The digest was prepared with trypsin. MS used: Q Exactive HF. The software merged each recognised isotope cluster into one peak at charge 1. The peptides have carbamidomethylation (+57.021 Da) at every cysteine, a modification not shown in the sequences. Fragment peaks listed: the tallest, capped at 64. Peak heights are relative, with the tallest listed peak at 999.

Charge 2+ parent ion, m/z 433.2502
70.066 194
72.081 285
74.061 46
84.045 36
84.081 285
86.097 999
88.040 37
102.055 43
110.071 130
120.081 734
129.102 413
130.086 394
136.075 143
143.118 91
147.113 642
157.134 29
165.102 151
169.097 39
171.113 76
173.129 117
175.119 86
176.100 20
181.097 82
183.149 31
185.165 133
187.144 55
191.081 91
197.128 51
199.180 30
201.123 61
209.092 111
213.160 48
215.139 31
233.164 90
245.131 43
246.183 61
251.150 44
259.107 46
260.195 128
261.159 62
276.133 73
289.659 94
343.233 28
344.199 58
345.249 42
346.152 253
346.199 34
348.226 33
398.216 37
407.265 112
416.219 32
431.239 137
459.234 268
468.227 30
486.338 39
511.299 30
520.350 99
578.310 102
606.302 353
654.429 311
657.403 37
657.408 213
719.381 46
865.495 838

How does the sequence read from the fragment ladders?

In neutral form, the 2+ precursor at m/z 433.2502 has a mass of 864.486 Da.

y series, read from the C-terminus, beginning at water plus a proton (19.018):
y1 147.113: +128.095 = K
y2 260.195: +113.082 = L/I
y3 407.265: +147.070 = F
y4 520.350: +113.085 = L/I
y5 657.408: +137.058 = H
Beyond the last y ion, up to the whole peptide (MH+): 208.09 = perhaps A + H (order unknown)

b series, read from the N-terminus, beginning at a proton (1.007):
b2 209.092: +208.085 = perhaps A + H (order unknown)
b3 346.152: +137.060 = H
b4 459.234: +113.082 = L/I
b5 606.302: +147.068 = F
b6 719.381: +113.079 = L/I
From the final b ion to the full peptide (MH+, water subtracted): 128.10 = K

Partial sequence: [208.085 Da]HLFLK. L is written for L/I.

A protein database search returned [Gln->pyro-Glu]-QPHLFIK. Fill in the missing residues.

[Gln->pyro-Glu]-QP weighs 208.085, for the gap of 208.085.
Whole peptide: calculated 864.486 Da, measured 864.486.

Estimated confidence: fairly high, 95%
Annotated peaks: Imm-P (70.07), a1 (84.05), Imm-K-NH3 (84.08), Imm-L/I (86.10), Imm-H (110.07), Imm-F (120.08), y1-H2O (129.10), y1-NH3 (130.09), y1 (147.11), a2 (181.10), b2-H2O (191.08), b2 (209.09), int LF-CO (233.16), int HL (251.15), y2 (260.20), int LF (261.16), b3 (346.15), int HLF (398.22), y3 (407.27), a4 (431.24), b4 (459.23), int HLFI (511.30), y4 (520.35), a5 (578.31), b5 (606.30), y5 (657.41), b6 (719.38), p (865.50)